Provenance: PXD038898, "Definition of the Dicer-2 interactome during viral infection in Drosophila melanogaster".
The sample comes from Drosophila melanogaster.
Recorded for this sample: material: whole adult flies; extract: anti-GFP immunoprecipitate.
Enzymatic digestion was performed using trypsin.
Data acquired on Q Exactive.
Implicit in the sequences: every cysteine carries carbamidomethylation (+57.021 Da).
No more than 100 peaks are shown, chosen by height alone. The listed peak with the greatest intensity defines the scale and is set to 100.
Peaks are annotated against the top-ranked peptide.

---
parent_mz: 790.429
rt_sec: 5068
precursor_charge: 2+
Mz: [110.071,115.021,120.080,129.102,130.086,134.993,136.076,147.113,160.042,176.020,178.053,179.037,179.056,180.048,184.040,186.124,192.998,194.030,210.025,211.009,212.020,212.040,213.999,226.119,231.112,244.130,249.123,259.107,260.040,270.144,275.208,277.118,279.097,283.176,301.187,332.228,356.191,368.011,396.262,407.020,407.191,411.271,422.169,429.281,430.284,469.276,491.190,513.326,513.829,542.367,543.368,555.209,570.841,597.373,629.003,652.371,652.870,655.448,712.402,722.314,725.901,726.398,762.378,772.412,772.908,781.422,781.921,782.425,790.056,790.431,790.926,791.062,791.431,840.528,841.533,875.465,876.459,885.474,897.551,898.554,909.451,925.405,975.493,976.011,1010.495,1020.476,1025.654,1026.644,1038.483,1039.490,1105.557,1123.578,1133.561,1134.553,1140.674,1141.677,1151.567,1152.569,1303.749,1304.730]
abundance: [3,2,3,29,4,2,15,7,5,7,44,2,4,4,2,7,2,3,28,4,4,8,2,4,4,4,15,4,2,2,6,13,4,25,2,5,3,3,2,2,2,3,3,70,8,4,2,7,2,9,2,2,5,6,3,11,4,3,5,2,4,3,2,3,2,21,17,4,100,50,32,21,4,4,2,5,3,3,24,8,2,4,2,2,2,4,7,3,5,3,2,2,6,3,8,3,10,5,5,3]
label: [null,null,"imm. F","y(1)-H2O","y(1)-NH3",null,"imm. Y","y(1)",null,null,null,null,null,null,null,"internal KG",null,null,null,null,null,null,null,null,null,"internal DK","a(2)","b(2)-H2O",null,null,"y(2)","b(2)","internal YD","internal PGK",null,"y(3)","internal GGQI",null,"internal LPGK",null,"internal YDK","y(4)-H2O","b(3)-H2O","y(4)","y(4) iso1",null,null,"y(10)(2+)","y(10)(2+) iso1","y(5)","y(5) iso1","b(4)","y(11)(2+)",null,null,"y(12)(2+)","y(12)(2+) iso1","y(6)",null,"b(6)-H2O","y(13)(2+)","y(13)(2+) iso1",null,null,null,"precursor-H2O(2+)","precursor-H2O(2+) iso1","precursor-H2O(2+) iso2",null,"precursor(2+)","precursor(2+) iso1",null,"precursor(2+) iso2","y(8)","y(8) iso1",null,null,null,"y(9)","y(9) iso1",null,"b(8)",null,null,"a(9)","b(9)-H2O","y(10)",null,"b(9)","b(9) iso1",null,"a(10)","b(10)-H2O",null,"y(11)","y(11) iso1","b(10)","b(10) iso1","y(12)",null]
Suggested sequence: EFYDKGGQILPGKK, probability 99%
PTMs: none; Elemental formula: C73H114N18O21; Theoretical neutral mass: 1578.8406 Da; Cleavages seen: 12 of 13; Source protein: RNA polymerase II transcriptional coactivator (Ssb-c31a, Q9VLR5); Residues: 72-85; Measured neutral mass: 1578.843 Da; Order not fixed by the main ion series: G7-Q8